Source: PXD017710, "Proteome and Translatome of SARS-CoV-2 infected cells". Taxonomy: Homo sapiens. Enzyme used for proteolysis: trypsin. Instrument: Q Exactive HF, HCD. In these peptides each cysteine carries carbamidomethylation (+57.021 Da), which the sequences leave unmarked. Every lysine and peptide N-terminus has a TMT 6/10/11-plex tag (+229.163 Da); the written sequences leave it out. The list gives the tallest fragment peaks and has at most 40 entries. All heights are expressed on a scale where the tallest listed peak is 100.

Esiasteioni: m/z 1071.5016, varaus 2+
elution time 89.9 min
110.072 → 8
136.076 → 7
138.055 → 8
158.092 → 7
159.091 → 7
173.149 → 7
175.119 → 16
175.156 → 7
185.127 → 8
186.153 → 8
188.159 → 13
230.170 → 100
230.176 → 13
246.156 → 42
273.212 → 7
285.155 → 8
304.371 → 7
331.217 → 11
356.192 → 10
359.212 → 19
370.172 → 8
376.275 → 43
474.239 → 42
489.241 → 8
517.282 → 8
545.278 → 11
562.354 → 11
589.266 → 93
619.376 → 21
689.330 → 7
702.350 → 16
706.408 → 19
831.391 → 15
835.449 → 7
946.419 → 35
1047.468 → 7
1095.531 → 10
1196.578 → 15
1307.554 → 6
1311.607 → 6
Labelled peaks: y1 = 376.28, y2 = 562.35, y3 = 619.38, y4 = 706.41, y5 = 835.45, y7 = 1095.53, y8 = 1196.58, y9 = 1311.61, b1 = 359.21, b2 = 474.24, b3 = 589.27, b4 = 702.35, b5 = 831.39, b6 = 946.42, b7 = 1047.47, b9 = 1307.55, a1 = 331.22, imm(W) = 159.09, whole tag = 230.17
Candidate: EDDIEDTMEESGWK
Reliability: 99%
Other possibilities: none
Modified residues: only the fixed ones | Molecular formula: C85[13C]8H142N18[15N]2O35S | Calculated monoisotopic mass: 2140.9876 Da | Error: +0.5 ppm | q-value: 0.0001 | Source protein: Transmembrane 9 superfamily member 4 (TM9SF4, Q92544) | Precursor neutral mass: 2140.989 Da